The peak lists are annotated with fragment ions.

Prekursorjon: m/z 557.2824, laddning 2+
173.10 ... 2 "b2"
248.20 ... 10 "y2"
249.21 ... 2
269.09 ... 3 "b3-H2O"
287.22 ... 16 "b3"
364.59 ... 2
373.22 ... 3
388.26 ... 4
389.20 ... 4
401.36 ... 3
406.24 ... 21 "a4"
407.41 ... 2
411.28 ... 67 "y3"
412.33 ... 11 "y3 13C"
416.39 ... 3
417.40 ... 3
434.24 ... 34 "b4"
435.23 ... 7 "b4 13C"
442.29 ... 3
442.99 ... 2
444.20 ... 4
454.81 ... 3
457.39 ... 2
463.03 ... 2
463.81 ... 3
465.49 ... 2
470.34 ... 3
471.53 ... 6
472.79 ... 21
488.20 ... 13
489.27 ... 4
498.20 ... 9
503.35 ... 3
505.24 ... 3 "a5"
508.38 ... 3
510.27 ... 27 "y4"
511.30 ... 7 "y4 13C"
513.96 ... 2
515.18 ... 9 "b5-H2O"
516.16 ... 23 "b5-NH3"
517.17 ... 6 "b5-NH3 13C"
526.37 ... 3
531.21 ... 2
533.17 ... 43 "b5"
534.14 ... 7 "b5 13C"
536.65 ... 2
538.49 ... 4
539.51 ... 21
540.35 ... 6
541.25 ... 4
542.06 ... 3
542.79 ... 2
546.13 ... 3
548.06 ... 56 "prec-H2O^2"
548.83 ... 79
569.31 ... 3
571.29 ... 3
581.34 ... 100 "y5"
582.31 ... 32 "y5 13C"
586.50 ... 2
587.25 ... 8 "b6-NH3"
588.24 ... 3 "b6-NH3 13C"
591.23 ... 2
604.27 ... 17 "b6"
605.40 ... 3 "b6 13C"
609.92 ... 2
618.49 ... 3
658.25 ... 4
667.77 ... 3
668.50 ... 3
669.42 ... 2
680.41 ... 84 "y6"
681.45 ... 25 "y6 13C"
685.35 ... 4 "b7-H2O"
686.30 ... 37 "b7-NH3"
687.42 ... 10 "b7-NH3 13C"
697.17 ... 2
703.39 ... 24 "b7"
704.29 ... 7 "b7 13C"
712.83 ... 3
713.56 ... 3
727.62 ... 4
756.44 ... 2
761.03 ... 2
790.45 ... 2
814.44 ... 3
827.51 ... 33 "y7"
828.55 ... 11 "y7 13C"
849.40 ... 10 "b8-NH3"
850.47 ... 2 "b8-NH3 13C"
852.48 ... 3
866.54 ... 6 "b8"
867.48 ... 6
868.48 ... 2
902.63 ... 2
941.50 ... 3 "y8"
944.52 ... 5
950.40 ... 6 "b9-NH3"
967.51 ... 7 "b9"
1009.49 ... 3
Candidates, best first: {"DGNFVAVYTK": 0.99}
Theoretical neutral mass: 1112.5502 Da | Precursor error: +0.0 ppm | Explained intensity: 72% | Bond coverage: 8 of 9 | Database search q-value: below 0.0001 | Measured neutral mass: 1112.550 Da

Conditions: Organisms in this study: Bathymodiolus thermophilus and Bathymodiolus azoricus. Conditions of this sample: material: gill tissue. Enzyme used for proteolysis: trypsin. Low-resolution MS/MS; allow 0.5 m/z on fragment masses.